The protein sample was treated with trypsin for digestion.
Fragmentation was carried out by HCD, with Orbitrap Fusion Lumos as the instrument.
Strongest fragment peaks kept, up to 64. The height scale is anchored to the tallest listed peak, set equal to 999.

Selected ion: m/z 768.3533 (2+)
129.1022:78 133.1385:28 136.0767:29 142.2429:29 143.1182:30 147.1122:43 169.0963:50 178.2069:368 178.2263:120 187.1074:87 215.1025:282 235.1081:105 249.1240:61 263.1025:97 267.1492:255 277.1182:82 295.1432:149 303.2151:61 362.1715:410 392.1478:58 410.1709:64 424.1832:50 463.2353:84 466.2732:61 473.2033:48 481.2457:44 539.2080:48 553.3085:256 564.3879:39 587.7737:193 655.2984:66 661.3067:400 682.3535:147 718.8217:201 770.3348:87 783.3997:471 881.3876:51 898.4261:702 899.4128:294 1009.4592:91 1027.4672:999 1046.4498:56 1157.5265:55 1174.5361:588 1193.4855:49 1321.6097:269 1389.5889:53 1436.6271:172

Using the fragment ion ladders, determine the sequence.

For the precursor at m/z 768.3533 in charge state 2+, the neutral mass is 1534.692 Da.

With water plus a proton (19.018) as the starting point, the y ladder from the C-terminus reads:
y1 147.1122: +128.0944 = K
y2 303.2151: +156.1029 = R
y3 466.2732: +163.0581 = Y
y4 553.3085: +87.0353 = S
y5 682.3535: +129.0450 = E
y6 783.3997: +101.0462 = T
y7 898.4261: +115.0264 = D
y8 1027.4672: +129.0411 = E
y9 1174.5361: +147.0689 = F
y10 1321.6097: +147.0736 = F
y11 1436.6271: +115.0174 = D
Last y -> MH+ (whole peptide): 99.07 = V

Starting from a proton (1.007), the b series reads from the N-terminus:
b2 215.1025: +214.0952 = perhaps D + V (order unknown)
b3 362.1715: +147.0690 = F
b(n) 1389.5889: +1027.4174 = an unassigned stretch
From the last b ion to the whole peptide (MH+ - H2O): 128.10 = K

Sequence matched: VDFFEDTESYRK (theoretical mass 1534.694 Da).

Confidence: 0.99
Peak assignments: 147.1122 = y1, 303.2151 = y2, 466.2732 = y3, 553.3085 = y4, 682.3535 = y5, 783.3997 = y6, 898.4261 = y7, 1027.4672 = y8, 1174.5361 = y9, 587.7737 = y9(2+), 1321.6097 = y10, 661.3067 = y10(2+), 1436.6271 = y11, 718.8217 = y11(2+), 215.1025 = b2, 362.1715 = b3, 1389.5889 = b11, 129.1022 = y1-18, 881.3876 = y7-17, 1009.4592 = y8-18, 1157.5265 = y9-17, 187.1074 = a2, 235.1081 = int(DF-28), 249.1240 = int(FE-28), 263.1025 = int(DF), 267.1492 = int(FF-28), 277.1182 = int(FE), 295.1432 = int(FF), 392.1478 = int(FED), 410.1709 = int(DFF), 424.1832 = int(FFE), 136.0767 = Imm-Y